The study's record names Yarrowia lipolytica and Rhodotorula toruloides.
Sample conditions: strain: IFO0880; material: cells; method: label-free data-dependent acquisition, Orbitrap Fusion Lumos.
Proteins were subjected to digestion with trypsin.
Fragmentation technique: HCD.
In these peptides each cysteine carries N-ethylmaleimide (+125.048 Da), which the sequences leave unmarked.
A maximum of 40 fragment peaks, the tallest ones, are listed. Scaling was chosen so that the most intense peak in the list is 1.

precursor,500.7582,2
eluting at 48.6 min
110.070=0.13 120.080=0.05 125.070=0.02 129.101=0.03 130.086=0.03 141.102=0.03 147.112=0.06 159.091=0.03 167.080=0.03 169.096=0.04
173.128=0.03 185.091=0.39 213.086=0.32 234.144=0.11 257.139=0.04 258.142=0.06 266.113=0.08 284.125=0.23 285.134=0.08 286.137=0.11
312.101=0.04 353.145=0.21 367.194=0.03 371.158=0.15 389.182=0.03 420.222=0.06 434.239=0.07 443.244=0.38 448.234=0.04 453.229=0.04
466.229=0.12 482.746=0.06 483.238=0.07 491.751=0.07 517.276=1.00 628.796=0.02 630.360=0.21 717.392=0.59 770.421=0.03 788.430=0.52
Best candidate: DPASIPWSK, very strong, 99%
PTMs: none | Elemental formula: C46H69N11O14 | Calculated mass: 999.5025 Da | Precursor error: -0.7 ppm | Bond coverage: 8 of 8 | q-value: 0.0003 | Order not shown by the fragments: none
Ion assignments:
y1-H2O	129.101
y1-NH3	130.086
internal-PA-CO	141.102
y1	147.112
W immonium	159.091
internal-PA	169.096
a2	185.091
b2	213.086
y2	234.144
b3-H2O	266.113
b3	284.125
b4-H2O	353.145
b4	371.158
y3	420.222
y8-H2O^2	434.239
y8^2	443.244
b5-H2O	466.229
prec-H2O^2	491.751
y4	517.276
y5	630.360
y6	717.392
y7-H2O	770.421
y7	788.430